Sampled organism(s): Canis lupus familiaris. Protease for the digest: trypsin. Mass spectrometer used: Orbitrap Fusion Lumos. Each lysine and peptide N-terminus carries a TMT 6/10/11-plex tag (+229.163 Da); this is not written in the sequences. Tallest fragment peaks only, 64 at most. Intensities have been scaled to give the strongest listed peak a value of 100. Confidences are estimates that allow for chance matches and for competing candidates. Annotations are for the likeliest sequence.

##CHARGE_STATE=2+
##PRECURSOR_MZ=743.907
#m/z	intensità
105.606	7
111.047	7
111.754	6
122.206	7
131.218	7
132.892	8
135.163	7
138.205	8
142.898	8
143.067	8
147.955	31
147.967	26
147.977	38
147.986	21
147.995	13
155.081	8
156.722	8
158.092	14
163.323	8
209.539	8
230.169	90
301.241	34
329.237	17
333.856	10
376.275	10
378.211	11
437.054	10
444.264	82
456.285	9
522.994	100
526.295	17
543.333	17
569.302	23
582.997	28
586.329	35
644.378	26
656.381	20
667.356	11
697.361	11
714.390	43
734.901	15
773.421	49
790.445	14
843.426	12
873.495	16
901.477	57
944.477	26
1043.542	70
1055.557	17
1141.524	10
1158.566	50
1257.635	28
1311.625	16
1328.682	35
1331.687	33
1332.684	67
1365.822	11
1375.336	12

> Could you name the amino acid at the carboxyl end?
Arginine, symbol R.

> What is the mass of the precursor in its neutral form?
Evaluating 2 × (m/z − 1.00728) gives 1485.799 Da.

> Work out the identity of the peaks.
  586.329 y(6)
  714.390 y(7) +Q
  843.426 y(8) +E
  944.477 y(9) +T
  1043.542 y(10) +V
  1158.566 y(11) +D
  329.237 b(1) +V
  444.264 b(2) +D
  543.333 b(3) +V
  644.378 b(4) +T
  773.421 b(5) +E
  901.477 b(6) +Q
  1055.557 b(8) +PG
  158.092 y(1)-17
  569.302 y(6)-17
  697.361 y(7)-17
  301.241 a(1)
  734.901 prec-18^2+
  155.081 internal-PG
  230.169 whole tag

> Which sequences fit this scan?
#1 VDVTEQPGLSGR, confident

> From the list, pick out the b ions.
b1, b2, b3, b4, b5, b6 and b8.

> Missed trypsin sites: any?
Zero missed sites.

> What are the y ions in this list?
y6, y7, y8, y9, y10 and y11.